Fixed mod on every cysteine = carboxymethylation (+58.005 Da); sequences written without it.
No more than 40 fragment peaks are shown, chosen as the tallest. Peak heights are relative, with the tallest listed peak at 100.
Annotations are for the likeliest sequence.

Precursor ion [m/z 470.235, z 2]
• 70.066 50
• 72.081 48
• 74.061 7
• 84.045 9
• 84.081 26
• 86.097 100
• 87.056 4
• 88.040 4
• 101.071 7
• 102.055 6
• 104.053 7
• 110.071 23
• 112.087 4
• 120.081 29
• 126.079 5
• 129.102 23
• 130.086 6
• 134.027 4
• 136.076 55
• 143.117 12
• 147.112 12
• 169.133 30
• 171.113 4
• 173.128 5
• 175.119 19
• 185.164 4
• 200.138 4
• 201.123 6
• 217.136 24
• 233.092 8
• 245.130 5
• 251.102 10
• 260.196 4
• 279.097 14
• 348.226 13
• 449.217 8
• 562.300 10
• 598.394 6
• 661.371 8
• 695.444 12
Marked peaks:
ion	m/z
imm. V	72.081
imm. L/I	86.097
imm. D	88.040
imm. R-NH3	112.087
imm. Y	136.076
y1	175.119
a2	251.102
b2	279.097
y3	449.217
y4	562.300
y5	661.371
Sequences that fit:
* YDVLICR (confident, 99%)
Modifications: only the fixed ones
Chemical formula: C41H66N10O13S
Observed mass: 938.455 Da

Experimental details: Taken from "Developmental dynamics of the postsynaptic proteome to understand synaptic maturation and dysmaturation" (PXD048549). The study's record names Callithrix jacchus and Mus musculus. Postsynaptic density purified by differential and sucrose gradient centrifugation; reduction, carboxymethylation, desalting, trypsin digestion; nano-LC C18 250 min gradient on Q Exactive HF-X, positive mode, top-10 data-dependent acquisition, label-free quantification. Experimental condition: health: normal; time: adult; extract: postsynaptic density fraction. Digestion protease: trypsin. Acquisition: HCD on Q Exactive HF-X.